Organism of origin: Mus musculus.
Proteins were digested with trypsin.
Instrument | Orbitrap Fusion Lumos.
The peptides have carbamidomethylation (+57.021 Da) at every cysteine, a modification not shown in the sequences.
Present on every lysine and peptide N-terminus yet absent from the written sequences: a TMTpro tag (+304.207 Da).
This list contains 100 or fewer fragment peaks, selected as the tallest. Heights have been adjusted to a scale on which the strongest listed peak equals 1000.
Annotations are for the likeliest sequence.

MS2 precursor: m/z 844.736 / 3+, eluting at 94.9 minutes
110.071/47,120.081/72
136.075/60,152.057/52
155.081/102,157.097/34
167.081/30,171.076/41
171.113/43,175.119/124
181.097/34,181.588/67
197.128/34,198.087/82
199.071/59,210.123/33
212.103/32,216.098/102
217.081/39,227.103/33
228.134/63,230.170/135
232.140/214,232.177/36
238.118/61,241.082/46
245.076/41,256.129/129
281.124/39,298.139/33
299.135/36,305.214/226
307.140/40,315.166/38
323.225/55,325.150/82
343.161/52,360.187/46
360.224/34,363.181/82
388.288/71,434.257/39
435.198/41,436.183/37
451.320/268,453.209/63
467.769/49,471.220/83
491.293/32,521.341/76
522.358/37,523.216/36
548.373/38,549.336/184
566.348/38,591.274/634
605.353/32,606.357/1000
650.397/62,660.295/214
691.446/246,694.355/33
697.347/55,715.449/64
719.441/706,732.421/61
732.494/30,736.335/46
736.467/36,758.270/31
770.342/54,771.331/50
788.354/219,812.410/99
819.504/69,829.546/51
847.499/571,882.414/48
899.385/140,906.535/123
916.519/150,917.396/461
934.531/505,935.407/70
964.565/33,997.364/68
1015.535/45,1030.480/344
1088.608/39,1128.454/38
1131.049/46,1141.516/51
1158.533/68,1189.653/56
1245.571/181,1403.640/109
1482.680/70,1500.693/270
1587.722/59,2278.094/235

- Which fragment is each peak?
  120.081	Imm-F
155.081	internal PG
171.113	internal GI
175.119	y1
198.087	internal QS-H2O
216.098	internal QS
232.140	y2
238.118	internal PGT-H2O
256.129	internal PGT
305.214	intact tag
343.161	internal SPGT
363.181	y3
471.220	internal PGTSQ
521.341	a2
549.336	b2
591.274	y5
606.357	b3
660.295	y6-H3PO4
691.446	a4
719.441	b4
758.270	y6
788.354	y7-H3PO4
819.504	a5
847.499	b5
906.535	a6
916.519	b6-H2O
917.396	y8-H3PO4
934.531	b6
997.364	y8-H2O
1030.480	y9-H3PO4
1088.608	b8
1128.454	y9
1158.533	y10-H3PO4
1189.653	b9
1245.571	y11-H3PO4
1403.640	y13-H3PO4
1500.693	y14-H3PO4
1587.722	y15-H3PO4

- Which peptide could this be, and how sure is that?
  PFGIQSPGTSQIEQS(+79.97)PMMGR
Confidence: 99%

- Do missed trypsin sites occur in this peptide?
  Zero.